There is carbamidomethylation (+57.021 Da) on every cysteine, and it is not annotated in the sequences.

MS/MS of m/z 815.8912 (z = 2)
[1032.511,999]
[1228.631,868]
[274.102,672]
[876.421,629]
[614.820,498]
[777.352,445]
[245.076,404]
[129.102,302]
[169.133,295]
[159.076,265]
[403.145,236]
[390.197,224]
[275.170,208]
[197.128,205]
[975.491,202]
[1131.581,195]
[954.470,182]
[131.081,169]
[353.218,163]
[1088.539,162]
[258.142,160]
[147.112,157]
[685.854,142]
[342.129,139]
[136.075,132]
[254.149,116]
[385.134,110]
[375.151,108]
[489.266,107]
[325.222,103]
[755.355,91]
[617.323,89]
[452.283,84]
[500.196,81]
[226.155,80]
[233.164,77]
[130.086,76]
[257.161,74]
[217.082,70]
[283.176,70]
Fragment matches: 1032.511 is y9, 1228.631 is y11, 274.102 is b3, 876.421 is y7, 614.820 is y11++, 777.352 is y6, 245.076 is int DE, 129.102 is y1-H2O, 169.133 is int PV-CO, 159.076 is b2, 403.145 is b4, 390.197 is y3, 275.170 is y2, 197.128 is int PV, 975.491 is y8, 1131.581 is y10, 131.081 is a2, 353.218 is int PVGV, 258.142 is y2-NH3, 147.112 is y1, 342.129 is int DEP, 254.149 is int PVG, 385.134 is b4-H2O, 375.151 is a4, 489.266 is y4, 755.355 is b8, 617.323 is y5, 452.283 is int PVGVV, 500.196 is b5, 130.086 is y1-NH3, 257.161 is y2-H2O, 217.082 is int DE-CO
ID: SADEPVGVVCQVDQK
Certainty: 99%
Modifications: only the fixed ones
Error: +0.6 ppm
Explained intensity: 90%
Backbone bonds with an ion: 13 of 14
Species: Nasonia vitripennis
Precursor neutral mass: 1629.768 Da
Stretches of unproven order: S1-A2

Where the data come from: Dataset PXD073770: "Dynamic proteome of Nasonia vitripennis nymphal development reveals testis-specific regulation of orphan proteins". Species: Nasonia vitripennis. Protease: trypsin. The peptides were measured on Q Exactive HF.